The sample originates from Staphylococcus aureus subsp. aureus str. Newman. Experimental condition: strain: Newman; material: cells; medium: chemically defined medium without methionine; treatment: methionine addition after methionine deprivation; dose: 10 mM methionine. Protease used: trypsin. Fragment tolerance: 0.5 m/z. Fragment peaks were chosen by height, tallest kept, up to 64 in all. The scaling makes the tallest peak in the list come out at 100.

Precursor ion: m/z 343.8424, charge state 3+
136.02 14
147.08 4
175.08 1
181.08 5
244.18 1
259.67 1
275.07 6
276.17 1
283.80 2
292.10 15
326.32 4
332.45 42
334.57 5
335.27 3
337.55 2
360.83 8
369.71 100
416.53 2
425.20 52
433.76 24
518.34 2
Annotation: y4 518.34; y6²⁺ +GY 369.71; y7²⁺ +Q 433.76; b2 +YQ 292.10; y6-H2O²⁺ 360.83; b2-NH3 275.07; imm(Y) 136.02
Proposed peptide: YQGYTNKR, firm, 98%
Mods: none; Molecular formula: C45H68N14O14; Theoretical neutral mass: 1028.5039 Da; Explained intensity: 57%; Backbone bonds with an ion: 3 of 7; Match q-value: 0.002; Taxon: Staphylococcus aureus; Measured neutral mass: 1028.505 Da